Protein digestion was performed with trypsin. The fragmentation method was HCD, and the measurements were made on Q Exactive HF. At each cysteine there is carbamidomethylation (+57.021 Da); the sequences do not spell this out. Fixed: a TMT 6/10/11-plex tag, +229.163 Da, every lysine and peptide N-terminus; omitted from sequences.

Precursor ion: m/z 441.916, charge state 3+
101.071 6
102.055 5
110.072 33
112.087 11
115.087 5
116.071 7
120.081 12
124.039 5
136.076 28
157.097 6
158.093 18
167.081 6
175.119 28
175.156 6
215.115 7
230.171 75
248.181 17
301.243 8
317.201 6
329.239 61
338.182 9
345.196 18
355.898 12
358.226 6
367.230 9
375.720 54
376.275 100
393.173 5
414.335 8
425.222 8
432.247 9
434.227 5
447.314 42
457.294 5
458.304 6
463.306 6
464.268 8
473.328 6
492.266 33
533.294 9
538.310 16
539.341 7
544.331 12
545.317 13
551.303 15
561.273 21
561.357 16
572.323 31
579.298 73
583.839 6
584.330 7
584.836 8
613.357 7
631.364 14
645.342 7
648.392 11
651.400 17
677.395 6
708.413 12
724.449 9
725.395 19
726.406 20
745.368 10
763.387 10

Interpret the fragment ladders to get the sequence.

A precursor at m/z 441.916 with charge 3+ means a neutral mass of 1322.726 Da.

The y ions, taken from the C-terminus, build up from water plus a proton (19.018):
y1 376.275: +357.257 = K(+229.16)
y2 447.314: +71.039 = A
y3 561.357: +114.043 = N
y4 648.392: +87.035 = S
From the last y ion to the intact peptide (MH+): 675.34 = a gap of unknown composition

From a start of one proton (1.007), the b ions read from the N-terminal end:
b1 345.196: +344.189 = D with the terminal +229.16
b2 492.266: +147.070 = F
b3 579.298: +87.032 = S
b5 763.387: +184.089 = perhaps P + S (order unknown)
Last b ion to MH+ minus water: 542.34 = a gap of unknown composition

The complement of y 648.392 lies 97.05 from b 579.298: P

The matched sequence, DFSPSNAK, has a theoretical mass of 1322.724 Da.

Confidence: 99%
Assignments: 376.28 y1 +K | 447.31 y2 +A | 561.36 y3 +N | 648.39 y4 +S | 345.20 b1 +D | 492.27 b2 +F | 579.30 b3 +S | 763.39 b5 +PS | 544.33 y3-NH3 | 631.36 y4-NH3 | 745.37 b5-H2O | 317.20 a1 | 464.27 a2 | 551.30 a3 | 120.08 Imm-F | 230.17 tag ion